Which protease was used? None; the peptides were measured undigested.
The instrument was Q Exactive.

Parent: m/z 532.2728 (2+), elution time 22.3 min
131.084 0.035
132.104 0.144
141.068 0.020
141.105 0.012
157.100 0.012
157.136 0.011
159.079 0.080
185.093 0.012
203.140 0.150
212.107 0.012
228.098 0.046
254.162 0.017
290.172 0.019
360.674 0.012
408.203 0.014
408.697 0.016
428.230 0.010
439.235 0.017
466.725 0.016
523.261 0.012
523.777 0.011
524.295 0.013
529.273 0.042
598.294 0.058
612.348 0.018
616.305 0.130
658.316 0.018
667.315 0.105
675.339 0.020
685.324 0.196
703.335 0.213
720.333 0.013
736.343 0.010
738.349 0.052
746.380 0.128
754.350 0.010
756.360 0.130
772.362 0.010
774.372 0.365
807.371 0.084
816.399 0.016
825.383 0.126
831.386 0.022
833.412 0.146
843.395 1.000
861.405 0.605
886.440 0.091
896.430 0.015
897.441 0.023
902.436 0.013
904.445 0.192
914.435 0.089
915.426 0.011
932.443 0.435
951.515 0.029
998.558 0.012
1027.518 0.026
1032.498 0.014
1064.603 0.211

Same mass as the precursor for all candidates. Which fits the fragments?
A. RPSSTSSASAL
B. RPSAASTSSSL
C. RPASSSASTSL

RPSSTSSASAL, choice A. Matched b and y ions stand at 12 for A, 4 for B and 4 for C.

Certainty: confident, 99%
Assigned peaks:
* 132.104 = y1
* 185.093 = internal PS
* 203.140 = y2
* 254.162 = b2
* 290.172 = y3
* 428.230 = b4
* 466.725 = b10++
* 523.261 = precursor-H2O++
* 529.273 = b5
* 598.294 = b6-H2O
* 616.305 = b6
* 675.339 = a7
* 685.324 = b7-H2O
* 703.335 = b7
* 746.380 = a8
* 756.360 = b8-H2O
* 774.372 = b8
* 833.412 = a9
* 843.395 = b9-H2O
* 861.405 = b9
* 904.445 = a10
* 914.435 = b10-H2O
* 915.426 = b10-NH3
* 932.443 = b10